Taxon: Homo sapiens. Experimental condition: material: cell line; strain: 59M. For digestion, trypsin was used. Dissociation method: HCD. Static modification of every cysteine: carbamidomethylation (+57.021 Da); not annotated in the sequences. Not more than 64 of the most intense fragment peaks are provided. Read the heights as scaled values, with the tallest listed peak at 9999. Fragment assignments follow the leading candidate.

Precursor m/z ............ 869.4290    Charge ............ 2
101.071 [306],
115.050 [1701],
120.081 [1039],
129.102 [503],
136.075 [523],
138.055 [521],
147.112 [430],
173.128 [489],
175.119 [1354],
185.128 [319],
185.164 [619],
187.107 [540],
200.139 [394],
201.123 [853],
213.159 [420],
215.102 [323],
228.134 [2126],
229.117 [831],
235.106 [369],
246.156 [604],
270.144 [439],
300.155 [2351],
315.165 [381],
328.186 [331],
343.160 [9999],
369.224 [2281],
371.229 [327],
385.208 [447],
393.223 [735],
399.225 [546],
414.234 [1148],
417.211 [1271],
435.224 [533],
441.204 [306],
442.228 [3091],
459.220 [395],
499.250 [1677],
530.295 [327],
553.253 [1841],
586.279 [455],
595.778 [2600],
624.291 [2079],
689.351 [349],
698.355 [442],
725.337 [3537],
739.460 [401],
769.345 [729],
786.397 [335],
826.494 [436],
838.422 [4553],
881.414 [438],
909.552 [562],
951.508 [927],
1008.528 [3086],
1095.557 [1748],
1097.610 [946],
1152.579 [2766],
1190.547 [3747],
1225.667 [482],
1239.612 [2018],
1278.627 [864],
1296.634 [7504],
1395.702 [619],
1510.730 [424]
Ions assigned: y1 +R = 175.119; y2 +A = 246.156; y3 +F = 393.223; y4 +C = 553.253; y5 +A = 624.291; y6 +T = 725.337; y7 +L = 838.422; y8 +I = 951.508; y9 +G = 1008.528; y10 +S = 1095.557; y11 +G = 1152.579; y12 +S = 1239.612; y13 +G = 1296.634; y14 +V = 1395.702; y14++ = 698.355; y15 +D = 1510.730; b1 +(+43.01)-A = 115.050; b2 +L = 228.134; b3 +D = 343.160; b4 +V = 442.228; b5 +G = 499.250; b6 +S = 586.279; y13-H2O = 1278.627; y14-H2O++ = 689.351; b9-H2O = 769.345; a2 = 200.139; a3 = 315.165; a4 = 414.234; int DV-CO = 187.107; int LD-CO = 201.123; int DV = 215.102; int LD = 229.117; int LDV = 328.186; int SGIL = 371.229; int LDVG = 385.208; imm(F) = 120.081
Proposed sequence: (+43.01)-ALDVGSGSGILTACFAR
How sure: 0.99
Also possible: nothing close
Theoretical neutral mass: 1736.8516 Da | Intensity explained: 73% | Bonds covered: 16 of 16 | Protein match: Protein-L-isoaspartate(D-aspartate) O-methyltransferase (PCMT1, P22061) | Species: Homo sapiens | Precursor neutral mass: 1736.843 Da | Residues whose order the peaks leave open: none